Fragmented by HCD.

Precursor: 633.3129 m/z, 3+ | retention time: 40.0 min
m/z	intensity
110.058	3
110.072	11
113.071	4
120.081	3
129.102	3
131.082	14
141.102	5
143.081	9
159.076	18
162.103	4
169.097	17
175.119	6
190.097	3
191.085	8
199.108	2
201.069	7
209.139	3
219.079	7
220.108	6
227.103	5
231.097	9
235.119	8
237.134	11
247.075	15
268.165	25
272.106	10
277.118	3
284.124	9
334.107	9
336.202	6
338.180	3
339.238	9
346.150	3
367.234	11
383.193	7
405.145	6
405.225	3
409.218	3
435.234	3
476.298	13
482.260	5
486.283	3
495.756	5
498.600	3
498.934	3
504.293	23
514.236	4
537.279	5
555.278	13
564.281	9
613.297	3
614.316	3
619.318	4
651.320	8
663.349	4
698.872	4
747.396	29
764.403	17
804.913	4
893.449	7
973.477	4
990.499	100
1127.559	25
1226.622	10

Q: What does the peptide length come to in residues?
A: It contains 18 residues.

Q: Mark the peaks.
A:
* 175.119 = y1 +R
* 338.180 = y2 +Y
* 409.218 = y3 +A
* 537.279 = y5 +GA
* 651.320 = y6 +N
* 764.403 = y7 +L
* 893.449 = y8 +E
* 990.499 = y9 +P
* 495.756 = y9^2+
* 1127.559 = y10 +H
* 564.281 = y10^2+
* 1226.622 = y11 +V
* 663.349 = y12^2+ +V
* 698.872 = y13^2+ +A
* 747.396 = y14^2+ +P
* 804.913 = y15^2+ +D
* 159.076 = b2 +AS
* 405.145 = b4 +MD
* 973.477 = y9-17
* 555.278 = y10-18^2+
* 272.106 = b3-18
* 131.082 = a2
* 141.102 = int. PA-28
* 143.081 = int. AA
* 169.097 = int. PA
* 191.085 = int. SM-28
* 199.108 = int. PE-28
* 201.069 = int. SM-18
* 209.139 = int. VH-28
* 219.079 = int. SM
* 227.103 = int. PE
* 235.119 = int. HP
* 237.134 = int. VH
* 247.075 = int. MD
* 268.165 = int. PAV
* 284.124 = int. DPA
* 334.107 = int. SMD
* 336.202 = int. VVH
* 367.234 = int. PAVV
* 383.193 = int. DPAV
* 504.293 = int. PAVVH
* 110.072 = imm(H)

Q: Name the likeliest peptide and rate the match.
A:
1. ASMDPAVVHPELNGAAYR	almost certain, 99%

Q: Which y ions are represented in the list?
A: y1, y2, y3, y5, y6, y7, y8, y9, y10, y11, y12, y13, y14 and y15.

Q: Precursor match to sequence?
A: +0.9 ppm, based on a calculated m/z of 633.3124.

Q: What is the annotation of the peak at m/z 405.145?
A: m/z 405.145 is due to b4, that is, the first 4 residues (ASMD), charge 1+.

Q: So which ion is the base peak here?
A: The peak at m/z 990.499 is the ion y9, which here means the last 9 residues (PELNGAAYR), charge 1+.